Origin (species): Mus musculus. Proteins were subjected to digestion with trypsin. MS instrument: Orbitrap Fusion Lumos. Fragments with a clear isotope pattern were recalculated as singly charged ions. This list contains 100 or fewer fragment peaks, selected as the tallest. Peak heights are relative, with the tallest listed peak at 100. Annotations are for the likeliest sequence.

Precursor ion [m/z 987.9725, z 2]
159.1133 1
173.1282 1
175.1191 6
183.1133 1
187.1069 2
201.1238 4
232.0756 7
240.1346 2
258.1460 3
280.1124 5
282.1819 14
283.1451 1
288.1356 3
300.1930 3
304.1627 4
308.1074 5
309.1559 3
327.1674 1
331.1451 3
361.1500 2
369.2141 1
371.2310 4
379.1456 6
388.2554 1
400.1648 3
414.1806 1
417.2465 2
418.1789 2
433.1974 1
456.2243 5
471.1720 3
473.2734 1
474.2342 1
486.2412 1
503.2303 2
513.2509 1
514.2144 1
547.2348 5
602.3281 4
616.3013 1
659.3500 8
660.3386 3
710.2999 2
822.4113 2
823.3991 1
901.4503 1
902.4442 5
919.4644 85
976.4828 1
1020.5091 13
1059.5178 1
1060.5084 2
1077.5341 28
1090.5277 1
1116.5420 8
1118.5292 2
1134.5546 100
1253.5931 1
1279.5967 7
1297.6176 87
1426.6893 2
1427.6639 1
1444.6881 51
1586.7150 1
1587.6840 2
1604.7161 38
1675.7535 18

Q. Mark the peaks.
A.
y1: 175.1191
y2: 304.1627
y3: 417.2465
y5: 602.3281
y6: 659.3500
y7: 822.4113
y8: 919.4644
y9: 1020.5091
y10: 1077.5341
y11: 1134.5546
y12: 1297.6176
y13: 1444.6881
y14: 1604.7161
y15: 1675.7535
b2: 201.1238
b3: 300.1930
b4: 371.2310
y8-H2O: 901.4503
y8-NH3: 902.4442
y10-H2O: 1059.5178
y10-NH3: 1060.5084
y11-H2O: 1116.5420
y13-H2O: 1426.6893
y13-NH3: 1427.6639
y14-H2O: 1586.7150
y14-NH3: 1587.6840
b2-H2O: 183.1133
b3-H2O: 282.1819
b5-H2O: 513.2509
a2: 173.1282
SV-CO internal: 159.1133
SV internal: 187.1069
AC[Carbamidomethyl] internal: 232.0756
SVA-H2O internal: 240.1346
SVA internal: 258.1460
C[Carbamidomethyl]F-CO internal: 280.1124
C[Carbamidomethyl]F internal: 308.1074
VAC[Carbamidomethyl] internal: 331.1451
AC[Carbamidomethyl]F internal: 379.1456
SVAC[Carbamidomethyl] internal: 418.1789
C[Carbamidomethyl]FY internal: 471.1720

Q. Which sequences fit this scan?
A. LSVAC[Carbamidomethyl]FYGGTPYGGQIER
P(correct): 99%

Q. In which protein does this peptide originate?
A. Nucleolar RNA helicase 2 (Ddx21, Q9JIK5), residues 359 to 376.